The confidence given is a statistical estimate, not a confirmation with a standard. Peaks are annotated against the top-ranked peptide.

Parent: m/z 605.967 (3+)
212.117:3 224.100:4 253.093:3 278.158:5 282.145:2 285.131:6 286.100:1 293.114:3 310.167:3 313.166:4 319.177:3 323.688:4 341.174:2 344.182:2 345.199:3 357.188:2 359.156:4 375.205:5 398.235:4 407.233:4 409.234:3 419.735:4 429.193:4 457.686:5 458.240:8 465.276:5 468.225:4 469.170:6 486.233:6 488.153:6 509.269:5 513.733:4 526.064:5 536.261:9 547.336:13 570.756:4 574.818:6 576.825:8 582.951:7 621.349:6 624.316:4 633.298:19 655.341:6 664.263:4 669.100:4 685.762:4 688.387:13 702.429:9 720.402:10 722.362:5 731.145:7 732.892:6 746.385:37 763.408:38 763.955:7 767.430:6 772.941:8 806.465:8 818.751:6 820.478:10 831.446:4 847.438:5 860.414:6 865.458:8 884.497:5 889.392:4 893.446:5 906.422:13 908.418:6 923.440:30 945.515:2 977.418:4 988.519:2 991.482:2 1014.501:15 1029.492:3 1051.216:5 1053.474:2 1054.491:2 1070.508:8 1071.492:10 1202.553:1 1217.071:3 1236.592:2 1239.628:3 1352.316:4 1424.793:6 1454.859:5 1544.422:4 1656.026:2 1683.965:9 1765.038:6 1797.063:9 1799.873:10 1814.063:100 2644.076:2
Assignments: 547.336 = y(4) | 763.408 = y(6) +SE | 923.440 = y(7) +C[Carbamidomethyl] | 1070.508 = y(8) +F | 282.145 = b(3) +PPS | 486.233 = b(5) +GF | 633.298 = b(6) +F | 746.385 = b(7) +L | 893.446 = b(8) +F | 1053.474 = b(9) +C[Carbamidomethyl] | 906.422 = y(7)-NH3 | 468.225 = b(5)-H2O | 458.240 = a(5) | 865.458 = a(8)
Call: PPSGFFLFC[Carbamidomethyl]SEFRPK
Match confidence: near certain, 99%
Competing matches: -
Modified residues: carbamidomethylation on C9
Chemical formula: C87H122N20O21S
Theoretical neutral mass: 1814.8814 Da
Share of listed intensity explained: 27%
Cleavages seen: 7 of 14
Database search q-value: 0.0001
Source protein: High mobility group protein B3 (Hmgb3, O54879)
Protein positions: 96-110

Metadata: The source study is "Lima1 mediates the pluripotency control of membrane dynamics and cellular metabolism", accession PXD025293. The sample was sourced from Mus musculus. Proximity-biotinylated lysates (1 mg) digested with LysC/trypsin; biotinylated peptides enriched with anti-biotin antibody beads; C18 Stage tips; nanoElute C18 90 min gradient; timsTOF Pro positive mode PASEF. Recorded for this sample: treatment: proximity-dependent biotinylation of Lima1 interactors; extract: anti-biotin antibody enrichment of biotinylated peptides. Digestion of the proteins employed trypsin. Measured on timsTOF Pro. Charge deconvolution was applied to those fragments whose charge was readable.